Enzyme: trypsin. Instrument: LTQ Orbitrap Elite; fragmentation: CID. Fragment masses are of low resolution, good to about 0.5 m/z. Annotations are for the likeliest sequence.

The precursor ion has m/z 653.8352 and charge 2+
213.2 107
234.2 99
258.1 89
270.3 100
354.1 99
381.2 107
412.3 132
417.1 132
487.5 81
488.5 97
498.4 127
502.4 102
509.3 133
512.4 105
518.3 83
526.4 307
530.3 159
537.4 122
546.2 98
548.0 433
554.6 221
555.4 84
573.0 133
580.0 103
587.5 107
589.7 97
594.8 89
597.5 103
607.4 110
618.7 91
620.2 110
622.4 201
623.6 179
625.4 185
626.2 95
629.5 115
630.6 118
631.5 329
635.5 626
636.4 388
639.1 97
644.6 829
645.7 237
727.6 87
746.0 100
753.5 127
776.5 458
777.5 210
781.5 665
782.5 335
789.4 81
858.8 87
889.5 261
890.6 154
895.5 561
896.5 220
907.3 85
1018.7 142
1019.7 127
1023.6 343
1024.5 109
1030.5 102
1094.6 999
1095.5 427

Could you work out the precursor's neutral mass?
From (m/z − 1.00728) × 2 we get 1305.656 Da.

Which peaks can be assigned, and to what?
234.2 is y2+ +SK, 537.4 is y5+ +TSD, 781.5 is y7+ +PF, 895.5 is y8+ +N, 1023.6 is y9+ +Q, 512.4 is y9++, 1094.6 is y10+ +A, 548.0 is y10++, 597.5 is y11++ +V, 213.2 is b2+ +IV, 412.3 is b4+ +AQ, 526.4 is b5+ +N, 509.3 is b5-NH3+, 753.5 is b7-NH3+, 498.4 is a5+, 644.6 is parent-H2O++, 782.5 is y7+ iso1, 896.5 is y8+ iso1, 1024.5 is y9+ iso1, 1095.5 is y10+ iso1

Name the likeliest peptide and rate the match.
IVAQNPFTSDSK [99%]

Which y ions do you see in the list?
y2, y5, y7, y8, y9, y10 and y11.

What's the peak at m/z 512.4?
The signal at m/z 512.4 is annotated y9++: the last 9 residues (QNPFTSDSK), charge 2+.

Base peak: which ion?
The peak at m/z 1094.6 is the ion y10+, which here means the last 10 residues (AQNPFTSDSK), charge 1+.

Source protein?
P-type Ca(2+) transporter (BN1095_260025, A0A069A961), residues 449 to 460 (shared; other genes: 3).